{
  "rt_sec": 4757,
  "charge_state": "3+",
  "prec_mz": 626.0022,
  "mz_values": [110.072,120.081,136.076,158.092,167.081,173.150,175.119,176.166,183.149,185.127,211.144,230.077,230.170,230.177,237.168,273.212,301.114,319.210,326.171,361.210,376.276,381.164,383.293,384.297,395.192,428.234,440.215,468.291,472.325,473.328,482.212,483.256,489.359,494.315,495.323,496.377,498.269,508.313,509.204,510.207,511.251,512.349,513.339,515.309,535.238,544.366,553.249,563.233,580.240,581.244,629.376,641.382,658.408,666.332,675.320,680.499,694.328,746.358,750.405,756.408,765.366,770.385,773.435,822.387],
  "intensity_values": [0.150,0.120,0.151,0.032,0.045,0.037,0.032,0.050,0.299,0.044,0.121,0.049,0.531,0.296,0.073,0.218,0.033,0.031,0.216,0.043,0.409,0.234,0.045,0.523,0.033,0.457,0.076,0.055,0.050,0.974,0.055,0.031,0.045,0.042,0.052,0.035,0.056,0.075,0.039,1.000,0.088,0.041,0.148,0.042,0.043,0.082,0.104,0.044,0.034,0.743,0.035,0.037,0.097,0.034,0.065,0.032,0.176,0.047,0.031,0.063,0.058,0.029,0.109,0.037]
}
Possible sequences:
1. [TMT6plex]-C[Trioxidation]EALAGAPLDNAPK[TMT6plex], probability 90%
Formula: C74[13C]8H136N18[15N]2O27S; Precursor mass error: +1.8 ppm; Explained intensity: 64%; Bonds covered: 11 of 13; Species: Homo sapiens; Precursor neutral mass: 1874.985 Da; Stretches of unproven order: A7-L9
Interpreted peaks: 183.15 [PL-CO internal]; 185.13 [AL internal]; 211.14 [PL internal]; 230.08 [DN internal]; 230.17 [intact tag]; 237.17 [y2++]; 301.11 [DNA internal]; 326.17 [PLD internal]; 376.28 [y1+]; 381.16 [b1+]; 440.22 [PLDN internal]; 473.33 [y2+]; 482.21 [a2+]; 510.21 [b2+]; 511.25 [PLDNA internal]; 544.37 [y3+]; 553.25 [a3+]; 563.23 [b3-H2O+]; 581.24 [b3+]; 641.38 [y4-NH3+]; 658.41 [y4+]; 666.33 [a4+]; 694.33 [b4+]; 756.41 [y5-NH3+]; 765.37 [b5+]; 773.44 [y5+]; 822.39 [b6+]

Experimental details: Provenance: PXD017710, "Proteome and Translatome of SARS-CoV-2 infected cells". Material from Homo sapiens was analysed. Sample details: run type: fraction series; material: cells; fraction: 3. The peptides result from digestion with trypsin. For these measurements the instrument was Q Exactive HF and fragmentation was done by HCD.